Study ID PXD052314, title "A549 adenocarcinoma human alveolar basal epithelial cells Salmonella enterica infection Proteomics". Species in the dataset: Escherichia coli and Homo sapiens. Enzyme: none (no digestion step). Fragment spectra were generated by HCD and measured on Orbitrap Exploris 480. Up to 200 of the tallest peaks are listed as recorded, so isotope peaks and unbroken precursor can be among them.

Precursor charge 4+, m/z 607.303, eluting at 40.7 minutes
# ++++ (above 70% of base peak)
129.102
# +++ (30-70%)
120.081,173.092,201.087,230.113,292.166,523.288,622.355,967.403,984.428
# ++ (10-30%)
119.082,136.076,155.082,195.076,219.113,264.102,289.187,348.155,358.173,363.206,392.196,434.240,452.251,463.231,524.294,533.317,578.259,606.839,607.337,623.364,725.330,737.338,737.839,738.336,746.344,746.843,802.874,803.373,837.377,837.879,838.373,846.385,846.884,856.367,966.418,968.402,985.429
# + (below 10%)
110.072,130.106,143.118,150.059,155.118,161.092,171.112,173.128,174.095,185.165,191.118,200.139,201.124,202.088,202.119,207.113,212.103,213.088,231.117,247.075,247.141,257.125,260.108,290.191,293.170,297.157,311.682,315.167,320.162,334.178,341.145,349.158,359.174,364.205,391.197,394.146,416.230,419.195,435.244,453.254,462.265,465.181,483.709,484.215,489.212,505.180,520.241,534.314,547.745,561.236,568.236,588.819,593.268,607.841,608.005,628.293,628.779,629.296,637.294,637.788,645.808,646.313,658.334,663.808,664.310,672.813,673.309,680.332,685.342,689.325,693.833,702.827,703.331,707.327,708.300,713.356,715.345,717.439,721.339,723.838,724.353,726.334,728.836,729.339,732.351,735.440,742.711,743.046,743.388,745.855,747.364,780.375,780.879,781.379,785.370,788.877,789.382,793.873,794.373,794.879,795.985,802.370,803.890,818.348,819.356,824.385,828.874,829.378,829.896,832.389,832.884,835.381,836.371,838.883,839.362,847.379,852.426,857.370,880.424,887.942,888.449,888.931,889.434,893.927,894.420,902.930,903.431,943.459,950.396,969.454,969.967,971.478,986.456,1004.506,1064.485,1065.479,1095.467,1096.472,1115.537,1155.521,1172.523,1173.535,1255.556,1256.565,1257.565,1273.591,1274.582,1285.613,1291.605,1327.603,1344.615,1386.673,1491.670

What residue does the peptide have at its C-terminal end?
A, alanine.

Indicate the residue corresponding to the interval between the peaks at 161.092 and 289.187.
Between the peaks lies a gap of 128.095, matching lysine (K), for which the residue mass is 128.095.

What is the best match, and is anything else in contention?
AEFATGNDRKEAAENSLVAYKAA
P(correct): 0.99

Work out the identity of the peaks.
a2 (173.092), b2 (201.087), y6 (622.355), y5 (523.288), imm(F) (120.081), y4 (452.251), b16-H2O²⁺ (837.377), y3 (289.187), b16²⁺ (846.385), b16²⁺ iso1 (846.884), b16-H2O²⁺ iso1 (837.879), b3 (348.155), imm(Y) (136.076), y4-H2O (434.240), b15²⁺ iso1 (803.373), y6 iso1 (623.364), b15²⁺ (802.874), b14-NH3²⁺ iso1 (737.839), y5 iso1 (524.294), b14-NH3²⁺ (737.338), b14-NH3²⁺ iso2 (738.336), int(AYK) (363.206), b12-NH3 (1273.591), b16²⁺ iso2 (847.379), b4 (419.195), b12-NH3²⁺ (637.294), b17-NH3²⁺ (894.420), b13-NH3²⁺ (672.813), b2 iso1 (202.088), y21³⁺ iso1 (743.046), y4 iso1 (453.254), y7 (735.440), y2 (161.092), y6²⁺ (311.682), int(VAY) (334.178), b13-NH3 (1344.615), a3 (320.162), b17²⁺ iso1 (903.431), b12²⁺ iso1 (646.313), b17²⁺ (902.930), y21³⁺ (742.711), b14²⁺ (745.855), b5 (520.241), a4 (391.197), b3 iso1 (349.158), int(NSL) (315.167), a2 iso1 (174.095), b18-H2O²⁺ (943.459), b13-NH3²⁺ iso1 (673.309), y19²⁺ (1004.506), b12²⁺ (645.808), y4-H2O iso1 (435.244), b17-H2O²⁺ (893.927), int(NSL-H2O) (297.157), y3 iso1 (290.191)
Another precursor seems to contribute: TQQMFDAKNM (2+, m/z 607.27): y1 (150.059), b2 (230.113), y2 (264.102), b3 (358.173), y3 (392.196), y4 (463.231), b4 (489.212), y5 (578.259), y6 (725.330), y7 (856.367), y8 (984.428), b9 (1064.485)